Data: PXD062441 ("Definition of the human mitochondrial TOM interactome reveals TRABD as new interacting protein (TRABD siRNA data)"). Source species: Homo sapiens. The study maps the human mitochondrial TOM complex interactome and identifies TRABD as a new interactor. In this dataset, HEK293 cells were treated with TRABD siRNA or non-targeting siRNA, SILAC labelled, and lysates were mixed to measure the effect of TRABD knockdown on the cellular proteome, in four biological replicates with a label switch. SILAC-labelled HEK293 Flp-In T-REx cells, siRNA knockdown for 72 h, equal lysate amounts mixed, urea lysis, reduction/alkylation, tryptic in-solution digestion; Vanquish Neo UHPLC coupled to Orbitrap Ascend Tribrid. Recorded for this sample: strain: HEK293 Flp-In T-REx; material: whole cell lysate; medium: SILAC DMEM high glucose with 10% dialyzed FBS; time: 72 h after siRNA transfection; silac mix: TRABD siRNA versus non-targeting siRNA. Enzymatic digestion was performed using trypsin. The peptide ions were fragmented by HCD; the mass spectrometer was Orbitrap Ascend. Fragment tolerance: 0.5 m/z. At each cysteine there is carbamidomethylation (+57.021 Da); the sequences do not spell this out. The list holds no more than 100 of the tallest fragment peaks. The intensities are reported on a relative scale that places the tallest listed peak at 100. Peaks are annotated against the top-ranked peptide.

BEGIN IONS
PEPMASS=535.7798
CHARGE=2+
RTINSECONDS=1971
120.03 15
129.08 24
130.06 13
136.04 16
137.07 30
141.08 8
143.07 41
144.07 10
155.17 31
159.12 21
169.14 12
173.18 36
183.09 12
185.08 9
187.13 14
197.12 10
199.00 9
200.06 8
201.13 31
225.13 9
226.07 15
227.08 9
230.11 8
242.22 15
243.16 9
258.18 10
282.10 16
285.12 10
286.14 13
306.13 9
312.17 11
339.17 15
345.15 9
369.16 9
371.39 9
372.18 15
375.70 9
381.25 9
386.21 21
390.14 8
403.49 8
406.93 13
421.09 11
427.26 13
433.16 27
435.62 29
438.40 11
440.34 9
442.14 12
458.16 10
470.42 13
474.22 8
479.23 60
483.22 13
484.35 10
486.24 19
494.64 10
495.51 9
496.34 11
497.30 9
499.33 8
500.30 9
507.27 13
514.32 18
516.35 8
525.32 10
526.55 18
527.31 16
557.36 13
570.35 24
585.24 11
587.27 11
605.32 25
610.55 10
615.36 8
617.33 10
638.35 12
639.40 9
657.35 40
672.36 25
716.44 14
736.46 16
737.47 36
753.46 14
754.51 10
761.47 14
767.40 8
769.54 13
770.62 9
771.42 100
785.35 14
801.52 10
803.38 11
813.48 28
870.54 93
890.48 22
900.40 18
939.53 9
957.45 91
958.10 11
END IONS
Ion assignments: y_1 +K[+8.0142] at 155.17 | y_2 +M at 286.14 | y_4 +HF at 570.35 | y_5 +S at 657.35 | y_6 +N at 771.42 | y_7 +V at 870.54 | y_8 +S at 957.45 | y_8^2 at 479.23 | b_2 +LS at 201.13 | b_6 at 638.35 | b_7 +F at 785.35 | y_8-H2O at 939.53 | b_2-H2O at 183.09 | b_7-H2O at 767.40 | a_2 at 173.18 | imm F at 120.03
Call: LSVNSHFMK[+8.0142], 0.99
Formula: C41[13C]6H75N11[15N]2O13S | Theoretical neutral mass: 1069.5470 Da | Mass error: -1.8 ppm | Share of listed intensity explained: 34% | Bonds covered: 8 of 8 | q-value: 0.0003 | Source protein: Acyl carrier protein, mitochondrial (NDUFAB1, O14561) | Protein's organism: Homo sapiens